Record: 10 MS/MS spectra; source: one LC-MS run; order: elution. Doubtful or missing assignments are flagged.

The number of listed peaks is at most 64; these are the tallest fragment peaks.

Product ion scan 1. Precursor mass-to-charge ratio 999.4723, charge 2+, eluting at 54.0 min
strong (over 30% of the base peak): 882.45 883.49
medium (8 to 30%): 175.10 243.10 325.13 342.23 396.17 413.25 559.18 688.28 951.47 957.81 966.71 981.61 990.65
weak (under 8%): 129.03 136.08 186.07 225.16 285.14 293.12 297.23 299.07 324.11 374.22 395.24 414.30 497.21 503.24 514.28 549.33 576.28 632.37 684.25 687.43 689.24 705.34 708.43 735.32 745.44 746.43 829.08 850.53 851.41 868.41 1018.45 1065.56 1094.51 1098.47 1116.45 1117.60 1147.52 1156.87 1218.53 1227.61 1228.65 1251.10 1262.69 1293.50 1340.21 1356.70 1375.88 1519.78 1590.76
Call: QNVAYEYLC[+31.9898]HLEEAKR
Confidence: possible
Precursor neutral mass: 1996.930 Da
Annotation: y1 175.10; y3 374.22; y4 503.24; y5 632.37; y6 745.44; y7 882.45; y13++ 829.08; b2 243.10; b3 342.23; b4 413.25; b5 576.28; b6 705.34; b7 868.41; b8 981.61; b9 1116.45; y2-H2O 285.14; b2-H2O 225.16; b3-H2O 324.11; b3-NH3 325.13; b4-H2O 395.24; b4-NH3 396.17; b5-NH3 559.18; b6-H2O 687.43; b6-NH3 688.28; b7-H2O 850.53; b9-H2O 1098.47; p-H2O++ 990.65; imm(Y) 136.08; b4 iso1 414.30; b6-NH3 iso1 689.24; y6 iso1 746.43; y7 iso1 883.49; b9 iso1 1117.60

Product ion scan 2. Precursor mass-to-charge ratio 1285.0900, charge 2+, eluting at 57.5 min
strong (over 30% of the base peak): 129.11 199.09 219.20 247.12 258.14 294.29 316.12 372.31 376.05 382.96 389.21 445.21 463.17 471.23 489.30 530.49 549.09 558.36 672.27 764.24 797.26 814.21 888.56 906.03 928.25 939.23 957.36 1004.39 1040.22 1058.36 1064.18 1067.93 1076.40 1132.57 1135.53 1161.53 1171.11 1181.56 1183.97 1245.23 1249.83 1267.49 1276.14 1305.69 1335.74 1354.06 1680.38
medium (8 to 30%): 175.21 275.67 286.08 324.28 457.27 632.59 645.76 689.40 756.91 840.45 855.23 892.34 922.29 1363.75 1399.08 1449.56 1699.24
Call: FVESILSNNTTDDHCQEFVNQK selected as M+1
Confidence: probable
Protein: E3 ubiquitin-protein ligase HUWE1 (HUWE1, Q7Z6Z7)
Precursor neutral mass: 2568.165 Da (M+1 peak)
Annotation: y3 389.21; y6 764.24; y7 892.34; y9 1132.57; y20++ 1161.53; b2 247.12; b3 376.05; b4 463.17; b6 689.40; b9 1004.39; y1-H2O 129.11; b4-H2O 445.21; a2 219.20

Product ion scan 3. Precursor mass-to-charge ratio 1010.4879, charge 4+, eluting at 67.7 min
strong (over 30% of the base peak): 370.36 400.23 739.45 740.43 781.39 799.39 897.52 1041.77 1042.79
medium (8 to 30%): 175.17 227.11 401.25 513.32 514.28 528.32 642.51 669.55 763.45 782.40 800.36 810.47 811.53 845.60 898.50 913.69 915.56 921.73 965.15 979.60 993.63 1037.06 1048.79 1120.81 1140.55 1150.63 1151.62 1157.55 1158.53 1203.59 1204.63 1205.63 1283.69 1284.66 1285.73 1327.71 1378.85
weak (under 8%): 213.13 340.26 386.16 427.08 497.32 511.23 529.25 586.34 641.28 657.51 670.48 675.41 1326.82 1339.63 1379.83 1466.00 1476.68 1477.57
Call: TGPSGQSLAPPPPPYRQPPGVPNGPSS[+79.9663]PTNESAPELPQR
Confidence: possible
Runners-up: TGPSGQSLAPPPPPYRQPPGVPNGPS[+79.9663]SPTNESAPELPQR (unlikely)
The site of the modification is ambiguous.
Precursor neutral mass: 4037.922 Da
Annotation (first sequence): y1 175.17; y4 513.32; y5 642.51; y6 739.45; y6++ 370.36; y7 810.47; y8 897.52; y10 1140.55; y15++ 845.60; y18++ 979.60; b6 528.32; b9 799.39; b11 993.63; b11++ 497.32; b21++ 1041.77; b6-NH3 511.23; b9-H2O 781.39; y3 or b5 400.23; y29+++ or y20-H2O++ 1048.79; y6 iso1 740.43; b9 iso1 800.36; y8 iso1 898.50

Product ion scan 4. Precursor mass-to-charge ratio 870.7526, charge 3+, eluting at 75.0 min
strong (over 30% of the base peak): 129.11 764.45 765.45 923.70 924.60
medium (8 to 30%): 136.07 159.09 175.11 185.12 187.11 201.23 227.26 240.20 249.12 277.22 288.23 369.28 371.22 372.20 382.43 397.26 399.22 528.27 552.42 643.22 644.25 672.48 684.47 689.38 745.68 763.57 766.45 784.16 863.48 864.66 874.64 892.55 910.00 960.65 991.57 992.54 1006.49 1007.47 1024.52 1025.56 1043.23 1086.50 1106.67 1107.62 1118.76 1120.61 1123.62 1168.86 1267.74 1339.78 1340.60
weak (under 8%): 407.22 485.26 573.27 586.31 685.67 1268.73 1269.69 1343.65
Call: GGFHEDQWEKEFEKVPLFMSR[+14.0157]
Confidence: possible
Precursor neutral mass: 2609.236 Da
Annotation: y3 407.22; y6 764.45; y7 863.48; y8 991.57; y9 1120.61; y10 1267.74; y17++ 1106.67; b4 399.22; b5 528.27; b6 643.22; b9 1086.50; b11 1343.65; b11++ 672.48; b12++ 745.68; b14++ 874.64; b15++ 923.70; a4 371.22; imm(W) 159.09; y6 iso1 765.45; y8 iso1 992.54; y10 iso1 1268.73

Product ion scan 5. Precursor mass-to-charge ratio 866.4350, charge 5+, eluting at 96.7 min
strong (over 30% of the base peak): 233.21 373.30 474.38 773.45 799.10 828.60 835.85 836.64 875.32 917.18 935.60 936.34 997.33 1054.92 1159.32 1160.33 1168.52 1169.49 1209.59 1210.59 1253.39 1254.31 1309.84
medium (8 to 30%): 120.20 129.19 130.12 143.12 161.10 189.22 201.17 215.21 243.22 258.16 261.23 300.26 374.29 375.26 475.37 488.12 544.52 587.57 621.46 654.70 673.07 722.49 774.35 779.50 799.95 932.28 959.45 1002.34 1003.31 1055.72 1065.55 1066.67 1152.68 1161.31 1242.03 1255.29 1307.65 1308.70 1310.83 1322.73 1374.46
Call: STPGLRPQHLSGLEMIRDLCDGQLEGAEIGSTEITFTPEK selected as M+2
Confidence: probable
Protein: RNA 3'-terminal phosphate cyclase (RTCA, O00442)
Precursor neutral mass: 4327.139 Da (M+2 peak)
Annotation: y3 373.30; y4 474.38; y5 621.46; y6 722.49; y9 1065.55; y10 1152.68; y11 1209.59; y12 1322.73; b2 189.22; b9++ 488.12; b10++ 544.52; b13++ 673.07; b23++ 1253.39; b23+++ 835.85; b24++ 1309.84; b25++ 1374.46; b26+++ 935.60; b27+++ 959.45; b28+++ 1002.34; y1-H2O 129.19; a2 161.10; a3 or y2-H2O 258.16; imm(F) 120.20; y3 iso1 374.29; y4 iso1 475.37; y11 iso1 1210.59

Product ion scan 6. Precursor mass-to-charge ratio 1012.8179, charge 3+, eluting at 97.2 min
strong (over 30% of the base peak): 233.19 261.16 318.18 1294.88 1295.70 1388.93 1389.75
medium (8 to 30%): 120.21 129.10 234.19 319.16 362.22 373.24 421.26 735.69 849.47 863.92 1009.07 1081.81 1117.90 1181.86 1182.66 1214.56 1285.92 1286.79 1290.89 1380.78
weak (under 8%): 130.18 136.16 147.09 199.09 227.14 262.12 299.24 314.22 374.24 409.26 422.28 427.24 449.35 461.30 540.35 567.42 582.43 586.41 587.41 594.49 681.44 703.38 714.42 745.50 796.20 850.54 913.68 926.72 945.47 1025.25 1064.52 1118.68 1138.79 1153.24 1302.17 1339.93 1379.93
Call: FIGM[+15.9949]PE[-18.0106]SLLYCSLHDPVSPCPAGYVTNK
Confidence: unlikely
Runners-up: FIGM[+15.9949]PESLLYCSLHDPVS[-18.0106]PCPAGYVTNK (unlikely)
The site of the modification is ambiguous.
Precursor neutral mass: 3035.432 Da
Annotation (first sequence): y1 147.09; y3 362.22; y4 461.30; y6 681.44; y8 849.47; b3 318.18; y1-H2O 129.10; a2 233.19; y2 or b2 261.16; y26++ or b26++ 1388.93; imm(F) 120.21; imm(Y) 136.16; y8 iso1 850.54

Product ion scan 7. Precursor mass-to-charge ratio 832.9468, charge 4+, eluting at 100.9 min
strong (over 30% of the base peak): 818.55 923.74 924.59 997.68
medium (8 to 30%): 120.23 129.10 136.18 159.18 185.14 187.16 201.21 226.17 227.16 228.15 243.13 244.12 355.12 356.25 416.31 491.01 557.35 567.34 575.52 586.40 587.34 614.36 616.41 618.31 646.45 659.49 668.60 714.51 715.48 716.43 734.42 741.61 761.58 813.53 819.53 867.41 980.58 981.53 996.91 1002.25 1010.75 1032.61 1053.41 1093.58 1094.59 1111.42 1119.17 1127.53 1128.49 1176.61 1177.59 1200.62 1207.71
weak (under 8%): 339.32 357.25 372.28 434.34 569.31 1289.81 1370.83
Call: LSQERPGVLLNQFPCENLLTVKDCLASIAR selected as M+1
Confidence: probable
Protein: Tubulin--tyrosine ligase-like protein 12 (TTLL12, Q14166)
Precursor neutral mass: 3327.758 Da (M+1 peak)
Annotation: y11 1176.61; y12 1289.81; y17++ 923.74; y18++ 996.91; b2 201.21; b5 614.36; b6++ 356.25; b8 867.41; b8++ 434.34; b9 980.58; b9++ 491.01; b10 1093.58; b11 1207.71; b12++ 668.60; b20++ 1127.53; y7-NH3 716.43; imm(F) 120.23; b9 iso1 981.53

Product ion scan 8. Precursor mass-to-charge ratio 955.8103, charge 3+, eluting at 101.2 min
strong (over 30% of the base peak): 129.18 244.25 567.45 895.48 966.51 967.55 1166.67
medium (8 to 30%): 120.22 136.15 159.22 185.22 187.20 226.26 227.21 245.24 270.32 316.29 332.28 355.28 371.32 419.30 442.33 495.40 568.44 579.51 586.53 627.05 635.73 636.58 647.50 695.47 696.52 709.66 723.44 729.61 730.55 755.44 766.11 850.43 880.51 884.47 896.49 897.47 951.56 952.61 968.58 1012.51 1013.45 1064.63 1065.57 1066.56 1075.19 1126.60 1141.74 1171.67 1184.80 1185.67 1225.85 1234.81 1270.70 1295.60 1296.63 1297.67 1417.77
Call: ALESAVQHETLNYIGLLDCVAEYQGK selected as M+1
Confidence: probable
Protein: Mitochondrial genome maintenance exonuclease 1 (MGME1, Q9BQP7)
Precursor neutral mass: 2864.409 Da (M+1 peak)
Annotation: y3 332.28; y4 495.40; y6 695.47; y9 1012.51; y12 1295.60; b2 185.22; b12++ 647.50; y1-H2O 129.18; y2-NH3 187.20; y8-NH3 880.51; imm(Y) 136.15; y12 iso1 1296.63

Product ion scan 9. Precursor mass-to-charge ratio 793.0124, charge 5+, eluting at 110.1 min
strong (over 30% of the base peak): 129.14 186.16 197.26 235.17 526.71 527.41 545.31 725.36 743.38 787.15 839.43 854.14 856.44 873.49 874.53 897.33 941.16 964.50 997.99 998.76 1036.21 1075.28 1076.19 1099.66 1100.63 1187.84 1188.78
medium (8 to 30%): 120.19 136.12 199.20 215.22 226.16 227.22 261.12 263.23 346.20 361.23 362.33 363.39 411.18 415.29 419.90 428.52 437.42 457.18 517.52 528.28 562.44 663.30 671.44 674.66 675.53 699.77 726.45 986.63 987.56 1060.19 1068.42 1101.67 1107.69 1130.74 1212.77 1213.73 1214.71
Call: QCELAPTLLTAMEGKPQPQQDSLMHLLIPTLFHMK selected as M+1
Confidence: probable
Protein: Proteasome adapter and scaffold protein ECM29 (ECPAS, Q5VYK3)
Precursor neutral mass: 3960.026 Da (M+1 peak)
Annotation: y3 415.29; y4 562.44; y7 873.49; y7++ 437.42; y8 986.63; y9 1099.66; y10 1212.77; y18++ 1075.28; y20++ 1187.84; y22+++ 854.14; y25+++ 964.50; y26+++ 997.99; b3 361.23; b5 545.31; b7 743.38; b8 856.44; y1-H2O 129.14; y2-NH3 261.12; b4-NH3 457.18; b7-H2O 725.36; b8-NH3 839.43; y5 or y11++ 675.53; imm(F) 120.19; y7 iso1 874.53; y10 iso1 1213.73

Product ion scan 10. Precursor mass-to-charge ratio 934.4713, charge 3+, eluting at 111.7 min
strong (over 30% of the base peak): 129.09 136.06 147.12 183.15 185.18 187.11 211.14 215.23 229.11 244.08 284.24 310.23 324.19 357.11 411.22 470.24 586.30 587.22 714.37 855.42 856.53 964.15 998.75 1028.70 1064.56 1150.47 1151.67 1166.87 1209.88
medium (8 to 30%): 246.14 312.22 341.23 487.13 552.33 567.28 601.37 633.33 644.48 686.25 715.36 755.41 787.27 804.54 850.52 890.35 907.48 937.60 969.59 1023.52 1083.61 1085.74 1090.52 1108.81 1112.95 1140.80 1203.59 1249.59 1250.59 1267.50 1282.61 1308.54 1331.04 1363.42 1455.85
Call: [+42.0106]-ADQLYLENIDEFVTDQNKIVTYK
Confidence: probable
Modifications: acetylation on the N-terminus
Mass error: +4.1 ppm
Protein: DNA polymerase delta subunit 3 (POLD3, Q15054)
Precursor neutral mass: 2800.392 Da
Annotation: y1 147.12; y2 310.23; y3 411.22; y5++ 312.22; y12 1455.85; y14++ 850.52; y14+++ 567.28; y16++ 964.15; y17++ 1028.70; y17+++ 686.25; y19++ 1166.87; b2 229.11; b3 357.11; b4 470.24; b5 633.33; y1-H2O 129.09; imm(Y) 136.06

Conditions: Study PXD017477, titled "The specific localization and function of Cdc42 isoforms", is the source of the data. Species sampled: Homo sapiens. GFP-Trap pull-down from transfected HEK cell lysates, on-bead trypsin/LysC digestion, C18 StageTip desalting; nanoLC C18 50 cm, 100 min gradient, Orbitrap Fusion with HCD and ion-trap MS/MS; Sequest HT/Proteome Discoverer search results (.msf). The sample: strain: HEK; material: cell lysate; extract: GFP-Trap immunoprecipitation, on-bead trypsin/LysC digest; time: 2 days after transfection. The protease here was trypsin. Mass spectrometer Orbitrap Fusion, fragmentation HCD. Low-resolution MS/MS; allow 0.5 m/z on fragment masses.